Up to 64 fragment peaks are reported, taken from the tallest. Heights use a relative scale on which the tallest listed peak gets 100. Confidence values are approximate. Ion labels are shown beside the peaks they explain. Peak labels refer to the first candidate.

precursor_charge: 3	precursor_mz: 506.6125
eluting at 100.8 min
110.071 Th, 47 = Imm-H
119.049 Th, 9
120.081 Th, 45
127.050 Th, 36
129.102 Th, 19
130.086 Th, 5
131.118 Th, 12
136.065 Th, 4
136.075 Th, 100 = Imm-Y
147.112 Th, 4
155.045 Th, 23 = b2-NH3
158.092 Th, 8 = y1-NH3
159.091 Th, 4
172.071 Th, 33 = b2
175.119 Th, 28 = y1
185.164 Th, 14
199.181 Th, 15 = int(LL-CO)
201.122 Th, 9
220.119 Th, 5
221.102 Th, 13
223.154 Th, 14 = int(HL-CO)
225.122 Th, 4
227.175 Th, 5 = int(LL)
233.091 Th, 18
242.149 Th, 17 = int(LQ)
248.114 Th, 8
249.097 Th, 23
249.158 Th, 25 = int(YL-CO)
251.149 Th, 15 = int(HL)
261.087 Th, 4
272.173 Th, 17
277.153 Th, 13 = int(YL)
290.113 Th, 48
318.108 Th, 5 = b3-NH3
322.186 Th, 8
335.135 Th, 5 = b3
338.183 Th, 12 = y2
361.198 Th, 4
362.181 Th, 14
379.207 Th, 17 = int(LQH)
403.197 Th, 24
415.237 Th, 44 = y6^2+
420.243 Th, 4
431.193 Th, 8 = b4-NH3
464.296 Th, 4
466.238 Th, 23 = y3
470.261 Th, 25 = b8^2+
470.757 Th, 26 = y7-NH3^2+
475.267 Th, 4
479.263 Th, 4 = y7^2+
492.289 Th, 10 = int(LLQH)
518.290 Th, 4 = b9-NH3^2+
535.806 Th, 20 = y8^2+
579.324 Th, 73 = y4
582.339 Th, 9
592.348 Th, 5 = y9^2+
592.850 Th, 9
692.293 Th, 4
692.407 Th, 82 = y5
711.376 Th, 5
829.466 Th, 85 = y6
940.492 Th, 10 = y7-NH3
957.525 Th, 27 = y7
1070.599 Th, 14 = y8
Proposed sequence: GNYLLQHLLQYR
Chance of being right: 99%
Modified residues: none; Molecular formula: C70H108N20O18; Error: +0.4 ppm; Explained intensity: 68%; Protein's organism: Mytilus edulis; Stretches of unproven order: G1-N2

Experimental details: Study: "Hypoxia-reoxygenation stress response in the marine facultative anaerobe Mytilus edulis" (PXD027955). In terms of species, the sample is from Mytilus edulis. The sample: material: digestive gland mitochondria; extract: phosphoprotein enrichment; treatment: hypoxia-reoxygenation (10 min anoxia, 15 min reoxygenation). Proteins were cut into peptides with trypsin. Acquisition instrument: Q Exactive.